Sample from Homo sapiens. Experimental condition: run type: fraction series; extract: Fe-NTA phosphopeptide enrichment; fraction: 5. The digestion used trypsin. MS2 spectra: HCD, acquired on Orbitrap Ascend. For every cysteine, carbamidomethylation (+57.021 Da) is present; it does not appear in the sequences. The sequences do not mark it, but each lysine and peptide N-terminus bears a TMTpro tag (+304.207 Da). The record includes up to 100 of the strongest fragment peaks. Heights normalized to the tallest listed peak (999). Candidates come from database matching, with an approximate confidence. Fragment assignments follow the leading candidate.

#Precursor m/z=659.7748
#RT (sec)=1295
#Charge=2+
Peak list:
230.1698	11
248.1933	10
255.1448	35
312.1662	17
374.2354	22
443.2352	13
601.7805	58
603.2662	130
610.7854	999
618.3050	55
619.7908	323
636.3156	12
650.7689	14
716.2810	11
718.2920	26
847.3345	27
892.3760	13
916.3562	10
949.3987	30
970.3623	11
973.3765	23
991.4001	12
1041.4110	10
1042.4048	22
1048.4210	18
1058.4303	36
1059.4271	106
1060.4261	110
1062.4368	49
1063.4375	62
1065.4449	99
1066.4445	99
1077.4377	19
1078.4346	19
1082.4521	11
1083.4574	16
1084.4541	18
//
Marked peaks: 443.2352 = y5+, 603.2662 = y6+, 718.2920 = y7+, 847.3345 = y8+, 716.2810 = b3+, 255.1448 = y2-NH3+, 312.1662 = y3-NH3+, 618.3050 = b3-H3PO4+, 892.3760 = b6-H3PO4+, 949.3987 = b7-H3PO4+, 610.7854 = parent-H3PO4++, 650.7689 = parent-H2O++
Proposed peptide: S(+79.97)EDCGGGPR
ID confidence: 99%
PTMs: phosphorylation on S1
Molecular formula: C42[13C]7H81N14[15N]2O22PS
Precursor mass error: +0.4 ppm
Cleavages seen: 4 of 8
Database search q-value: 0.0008
Protein's organism: Homo sapiens
Precursor neutral mass: 1317.535 Da